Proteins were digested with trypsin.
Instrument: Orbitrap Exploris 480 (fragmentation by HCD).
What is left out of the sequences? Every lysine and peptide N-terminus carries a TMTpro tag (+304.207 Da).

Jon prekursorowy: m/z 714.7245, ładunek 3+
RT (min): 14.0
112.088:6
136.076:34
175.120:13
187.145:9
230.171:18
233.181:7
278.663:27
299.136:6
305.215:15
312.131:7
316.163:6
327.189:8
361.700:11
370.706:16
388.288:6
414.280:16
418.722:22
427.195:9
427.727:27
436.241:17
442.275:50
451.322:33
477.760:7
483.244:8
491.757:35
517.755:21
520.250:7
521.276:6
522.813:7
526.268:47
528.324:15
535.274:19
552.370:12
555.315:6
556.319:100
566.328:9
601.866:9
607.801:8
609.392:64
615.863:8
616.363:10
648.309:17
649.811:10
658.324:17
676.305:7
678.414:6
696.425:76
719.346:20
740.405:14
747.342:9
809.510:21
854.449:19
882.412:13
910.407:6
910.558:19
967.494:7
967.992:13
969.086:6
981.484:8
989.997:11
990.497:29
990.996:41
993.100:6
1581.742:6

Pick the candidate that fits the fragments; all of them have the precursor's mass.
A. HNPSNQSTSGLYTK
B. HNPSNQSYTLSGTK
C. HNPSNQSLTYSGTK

(B)
Looking at matched b and y ions, we get 12 for A, 16 for B and 14 for C.

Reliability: 0.99
Ions assigned: {"556.32": "b2", "696.43": "y4", "609.39": "y3", "442.28": "b1", "526.27": "b7-H2O^2+", "491.76": "b6^2+", "136.08": "immonium Y", "451.32": "y1", "278.66": "b2^2+", "427.73": "b5^2+", "418.72": "b5-H2O^2+", "809.51": "y5", "535.27": "b7^2+", "854.45": "b5", "910.56": "y6", "658.32": "b9-H2O^2+", "370.71": "b4^2+", "414.28": "a1", "528.32": "a2", "305.22": "whole tag", "740.41": "b4", "552.37": "y2", "361.70": "b4-H2O^2+", "427.20": "internal PSNQ", "483.24": "b6-NH3^2+", "607.80": "b8-H2O^2+", "327.19": "b3^2+", "678.41": "y4-H2O", "299.14": "internal NPS"}